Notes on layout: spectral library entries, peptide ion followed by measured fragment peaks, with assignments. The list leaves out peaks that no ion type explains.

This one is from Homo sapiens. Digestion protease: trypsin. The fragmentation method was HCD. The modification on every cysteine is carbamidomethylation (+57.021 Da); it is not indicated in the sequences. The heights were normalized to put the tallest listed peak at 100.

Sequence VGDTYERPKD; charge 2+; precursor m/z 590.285
129.102 = 26 a2 | 136.076 = 10 Y immonium
157.097 = 62 b2 | 189.087 = 12 DT-28 internal
217.082 = 11 DT internal | 226.155 = 15 PK internal
237.123 = 8 TY-28 internal | 262.140 = 5 y2
265.117 = 5 TY internal | 272.124 = 56 b3
345.177 = 6 a4 | 355.160 = 11 b4-18
359.193 = 26 y3 | 373.171 = 23 b4
382.257 = 6 RPK internal | 404.203 = 7 y6^2+
437.170 = 4 GDTY internal | 445.721 = 9 y7-18^2+
454.728 = 36 y7^2+ | 503.240 = 11 y8-18^2+
508.239 = 6 a5 | 511.299 = 10 ERPK internal
512.240 = 40 y8^2+ | 514.763 = 4 b9-18^2+
515.295 = 38 y4 | 518.227 = 6 b5-18
523.766 = 9 b9^2+ | 531.748 = 18 y9-18^2+
536.237 = 6 b5 | 540.752 = 87 y9^2+
581.281 = 34 precursor-18^2+ | 626.322 = 6 y5-18
644.335 = 68 y5 | 665.280 = 10 b6
807.398 = 86 y6 | 821.379 = 29 b7
890.442 = 11 y7-18 | 891.429 = 5 y7-17
908.448 = 64 y7 | 1023.476 = 47 y8
1062.482 = 9 y9-18 | 1063.471 = 9 y9-17
1080.497 = 100 y9
Posterior probability: 0.99

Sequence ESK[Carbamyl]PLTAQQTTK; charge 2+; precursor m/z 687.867
129.103 = 12 y1-18 | 147.113 = 2 y1
183.150 = 7 PL-28 internal | 211.145 = 4 PL internal
248.161 = 3 y2 | 312.193 = 4 PLT internal
349.210 = 4 y3 | 370.173 = 26 b3-18
371.156 = 5 b3-17 | 388.184 = 20 b3
467.226 = 3 b4-18 | 477.267 = 5 y4
485.275 = 6 y9-18^2+ | 494.279 = 27 y9^2+
571.315 = 6 y10-17^2+ | 579.830 = 6 y10^2+
605.327 = 9 y5 | 639.347 = 2 PLTAQQ internal
676.363 = 17 y6 | 777.411 = 29 y7
890.497 = 9 y8 | 969.536 = 4 y9-18
970.537 = 4 y9-18 isotope | 987.549 = 100 y9
Posterior probability: 0.90

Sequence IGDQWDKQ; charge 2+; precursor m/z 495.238
84.045 = 4 Q-17 immonium | 84.082 = 2 K-17 immonium
86.097 = 100 L/I immonium | 101.071 = 6 Q immonium
130.050 = 7 y1-17 | 143.118 = 5 a2
147.076 = 16 y1 | 159.092 = 2 W immonium
171.113 = 12 b2 | 244.092 = 5 DQ internal
244.129 = 3 DK internal | 275.172 = 10 y2
286.140 = 5 b3 | 301.114 = 5 GDQ internal
390.198 = 8 y3 | 414.198 = 2 b4
430.209 = 2 WDK internal | 486.729 = 2 precursor-17^2+
487.195 = 2 GDQW internal | 576.278 = 10 y4
686.323 = 2 y5-18 | 687.311 = 4 y5-17
704.330 = 4 y5 | 715.302 = 3 b6
819.362 = 8 y6 | 843.401 = 2 b7
859.360 = 6 y7-17 | 876.384 = 32 y7
Posterior probability: 0.99